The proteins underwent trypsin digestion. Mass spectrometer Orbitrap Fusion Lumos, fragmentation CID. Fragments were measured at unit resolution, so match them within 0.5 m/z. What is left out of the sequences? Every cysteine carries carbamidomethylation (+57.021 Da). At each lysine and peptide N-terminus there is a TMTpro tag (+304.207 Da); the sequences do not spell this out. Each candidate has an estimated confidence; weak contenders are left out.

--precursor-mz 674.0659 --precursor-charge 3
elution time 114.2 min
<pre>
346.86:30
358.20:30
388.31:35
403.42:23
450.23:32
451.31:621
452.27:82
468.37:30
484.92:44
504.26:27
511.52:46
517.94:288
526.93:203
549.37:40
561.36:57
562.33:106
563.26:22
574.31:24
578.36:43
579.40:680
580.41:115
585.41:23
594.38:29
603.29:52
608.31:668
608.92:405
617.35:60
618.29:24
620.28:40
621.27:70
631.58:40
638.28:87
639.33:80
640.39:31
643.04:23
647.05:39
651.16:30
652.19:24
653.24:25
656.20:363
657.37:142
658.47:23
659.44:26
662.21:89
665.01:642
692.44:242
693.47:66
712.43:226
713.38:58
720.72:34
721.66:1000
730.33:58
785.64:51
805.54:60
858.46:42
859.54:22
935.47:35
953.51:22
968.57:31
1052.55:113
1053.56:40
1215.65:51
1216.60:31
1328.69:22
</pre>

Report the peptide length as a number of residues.
Length: 12 residues.

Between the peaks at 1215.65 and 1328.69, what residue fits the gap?
It works out to 113.04, which fits leucine or isoleucine (L/I) (residue mass 113.08).

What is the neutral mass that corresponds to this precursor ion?
2019.176 Da, i.e. (m/z − 1.00728) × 3.

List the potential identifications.
MLYPGSVYLLQK (confidence 0.99)

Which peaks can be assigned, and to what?
451.31: y(1), 579.40: y(2), 692.44: y(3), 346.86: y(3)^2+, 805.54: y(4), 968.57: y(5), 549.37: b(2), 712.43: b(3), 953.51: b(6), 1052.55: b(7), 526.93: b(7)^2+, 1215.65: b(8), 608.31: b(8)^2+, 1328.69: b(9), 665.01: b(9)^2+, 721.66: b(10)^2+, 561.36: y(2)-H2O, 562.33: y(2)-NH3, 935.47: b(6)-H2O, 517.94: b(7)-H2O^2+, 656.20: b(9)-H2O^2+, 452.27: y(1) isotope, 563.26: y(2)-NH3 isotope, 580.41: y(2) isotope, 693.47: y(3) isotope, 713.38: b(3) isotope, 1053.56: b(7) isotope, 1216.60: b(8) isotope

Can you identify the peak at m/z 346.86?
The ion observed at m/z 346.86 is y(3)^2+. It represents the last 3 residues (LQK), charge 2+.

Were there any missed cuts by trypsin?
The peptide contains none.